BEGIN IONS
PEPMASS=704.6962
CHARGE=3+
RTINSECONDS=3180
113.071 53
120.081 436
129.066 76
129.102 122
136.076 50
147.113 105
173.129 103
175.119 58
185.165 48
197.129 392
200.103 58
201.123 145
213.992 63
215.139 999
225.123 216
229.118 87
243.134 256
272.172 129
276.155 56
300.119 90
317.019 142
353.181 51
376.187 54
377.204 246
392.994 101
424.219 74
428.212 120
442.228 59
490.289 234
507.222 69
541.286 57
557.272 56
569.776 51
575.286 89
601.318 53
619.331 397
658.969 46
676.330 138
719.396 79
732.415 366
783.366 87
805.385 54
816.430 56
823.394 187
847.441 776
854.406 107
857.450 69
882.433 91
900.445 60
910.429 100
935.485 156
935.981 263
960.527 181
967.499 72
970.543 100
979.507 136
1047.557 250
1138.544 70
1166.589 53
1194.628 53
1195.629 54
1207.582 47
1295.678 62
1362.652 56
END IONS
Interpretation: ELPSDKFTFSLDIEITEK (confidence 99%)
Modifications: none | Chemical formula: C96H150N20O33 | Neutral mass: 2111.067 Da | Residues the ladder does not order: E1-L2, P3-F7
Explained peaks: 147.113 (y1) | 276.155 (y2) | 377.204 (y3) | 490.289 (y4) | 619.331 (y5) | 732.415 (y6) | 847.441 (y7) | 960.527 (y8) | 1047.557 (y9) | 1194.628 (y10) | 1295.678 (y11) | 935.485 (y16 2+) | 243.134 (b2) | 129.102 (y1-H2O) | 601.318 (y5-H2O) | 225.123 (b2-H2O) | 900.445 (b8-H2O) | 1362.652 (b12-H2O) | 215.139 (a2) | 173.129 (SL-CO internal) | 201.123 (SL internal) | 229.118 (LD internal) | 300.119 (PSD internal) | 428.212 (PSDK internal) | 575.286 (PSDKF internal) | 676.330 (PSDKFT internal) | 120.081 (imm F) | 935.981 (y16 2+ M+1) | 1195.629 (y10 M+1)

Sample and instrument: This one is from Homo sapiens. Digestion enzyme: trypsin. Fragmentation method: HCD.